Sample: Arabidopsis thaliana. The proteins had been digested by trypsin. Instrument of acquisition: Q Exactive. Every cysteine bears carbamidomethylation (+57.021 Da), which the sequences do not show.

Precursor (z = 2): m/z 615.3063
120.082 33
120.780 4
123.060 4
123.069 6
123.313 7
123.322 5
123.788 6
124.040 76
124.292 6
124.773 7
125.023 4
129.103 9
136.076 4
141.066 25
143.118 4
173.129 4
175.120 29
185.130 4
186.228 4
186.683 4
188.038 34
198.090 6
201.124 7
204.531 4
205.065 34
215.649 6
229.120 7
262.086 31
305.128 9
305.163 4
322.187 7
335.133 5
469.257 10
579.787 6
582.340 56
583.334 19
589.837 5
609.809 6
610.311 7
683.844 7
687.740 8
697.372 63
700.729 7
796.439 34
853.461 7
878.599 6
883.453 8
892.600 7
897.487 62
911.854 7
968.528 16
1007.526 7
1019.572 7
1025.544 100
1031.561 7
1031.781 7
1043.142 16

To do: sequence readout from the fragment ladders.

Precursor record: m/z 615.3063 | charge 2+ | neutral mass 1228.598 Da.

y fragments, read from the C-terminus, starting with one water and one proton (19.018):
y1 175.120: +156.102 = R
y2 322.187: +147.067 = F
y3 469.257: +147.070 = F
y4 582.340: +113.083 = L/I
y5 697.372: +115.032 = D
y6 796.439: +99.067 = V
y7 897.487: +101.048 = T
y8 968.528: +71.041 = A
y9 1025.544: +57.016 = G
MH+ exceeds the last y ion by 204.06, corresponding to a mass that would fit G + M(+15.99)

b ladder (N-terminus first), start = proton (1.007):
b2 205.065: +204.058 = a mass that would fit G + M(+15.99)
b3 262.086: +57.021 = G

What the steps support is <204.058>GATVDLFFR; they leave the rest open. Any L could be I.

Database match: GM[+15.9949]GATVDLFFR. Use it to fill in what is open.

The gap of 204.058 is GM[+15.9949], calculated 204.057.
Peptide mass: 1228.591 Da (calculated).

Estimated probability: 99%
Interpreted peaks: y1 = 175.120, y2 = 322.187, y3 = 469.257, y4 = 582.340, y5 = 697.372, y6 = 796.439, y7 = 897.487, y8 = 968.528, y9 = 1025.544, b2 = 205.065, b3 = 262.086, y2-17 = 305.163, y9-18 = 1007.526, b2-64 = 141.066, b3-64 = 198.090, internal TV-28 = 173.129, internal TV = 201.124, internal DL = 229.120, imm. F = 120.082